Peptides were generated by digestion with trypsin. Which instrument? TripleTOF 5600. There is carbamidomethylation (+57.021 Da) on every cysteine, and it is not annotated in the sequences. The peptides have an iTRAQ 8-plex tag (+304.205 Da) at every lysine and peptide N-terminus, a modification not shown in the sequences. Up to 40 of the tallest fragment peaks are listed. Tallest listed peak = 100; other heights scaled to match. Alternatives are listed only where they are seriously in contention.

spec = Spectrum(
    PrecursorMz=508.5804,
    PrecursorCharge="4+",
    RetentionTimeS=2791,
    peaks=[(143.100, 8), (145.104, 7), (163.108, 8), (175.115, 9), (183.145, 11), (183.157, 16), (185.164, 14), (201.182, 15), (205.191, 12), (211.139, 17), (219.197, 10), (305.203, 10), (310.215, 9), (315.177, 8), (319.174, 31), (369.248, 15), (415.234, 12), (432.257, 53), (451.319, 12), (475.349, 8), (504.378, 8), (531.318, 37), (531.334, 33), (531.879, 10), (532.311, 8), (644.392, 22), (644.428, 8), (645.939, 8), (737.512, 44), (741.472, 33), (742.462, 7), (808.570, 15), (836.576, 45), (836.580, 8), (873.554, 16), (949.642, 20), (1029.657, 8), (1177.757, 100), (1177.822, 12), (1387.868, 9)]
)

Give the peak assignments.
319.17 (y3+ +GSR); 432.26 (y4+ +I); 531.32 (y5+ +V); 741.47 (y7+ +PL); 737.51 (b1+ +K); 836.58 (b2+ +V); 531.88 (b4++ +IL); 1177.76 (b5+ +D); 645.94 (b6++ +L); 415.23 (y4-NH3+); 310.22 (internal PLV)

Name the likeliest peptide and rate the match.
KVILDLPLVIGSR (very high)

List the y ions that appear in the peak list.
y3, y4, y5 and y7.